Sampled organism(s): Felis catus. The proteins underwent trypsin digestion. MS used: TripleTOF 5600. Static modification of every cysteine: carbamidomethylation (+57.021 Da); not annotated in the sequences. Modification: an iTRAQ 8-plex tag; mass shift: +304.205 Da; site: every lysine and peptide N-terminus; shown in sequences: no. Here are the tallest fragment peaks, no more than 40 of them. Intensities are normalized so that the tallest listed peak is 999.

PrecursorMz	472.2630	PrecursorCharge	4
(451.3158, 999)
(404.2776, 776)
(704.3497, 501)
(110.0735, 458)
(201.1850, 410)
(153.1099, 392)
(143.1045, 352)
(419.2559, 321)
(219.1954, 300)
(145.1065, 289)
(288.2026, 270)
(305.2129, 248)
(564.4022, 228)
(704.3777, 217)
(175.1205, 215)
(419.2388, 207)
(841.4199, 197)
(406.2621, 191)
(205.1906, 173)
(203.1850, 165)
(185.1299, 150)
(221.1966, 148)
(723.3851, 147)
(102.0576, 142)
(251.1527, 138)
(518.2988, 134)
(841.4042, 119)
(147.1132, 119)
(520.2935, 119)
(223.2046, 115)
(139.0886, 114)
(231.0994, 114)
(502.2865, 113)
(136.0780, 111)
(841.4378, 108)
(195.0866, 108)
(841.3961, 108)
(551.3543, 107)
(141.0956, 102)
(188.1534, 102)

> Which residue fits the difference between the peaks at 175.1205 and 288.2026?
Peak-to-peak difference 113.0821; matches leucine or isoleucine (L/I), residue mass 113.0841.

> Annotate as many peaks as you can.
y1 +R: 175.1205
y2 +I: 288.2026
y4 +TE: 518.2988
y6 +GE: 704.3497
y7 +H: 841.4199
b1 +N: 419.2559
b2 +T: 520.2935
b2-H2O: 502.2865
imm. H: 110.0735
cleaved tag: 305.2129

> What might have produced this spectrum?
NTELAVLHGETEIR
ID confidence: high

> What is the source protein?
isoleucine--tRNA ligase (IARS1, A0ABI7X2A0), residues 1166 to 1179.

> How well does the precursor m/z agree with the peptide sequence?
The error is +0.9 ppm relative to the theoretical m/z of 472.2626.

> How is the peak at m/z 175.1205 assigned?
Ion: y1. m/z: 175.1205. Corresponds to the last residue (R), charge 1+.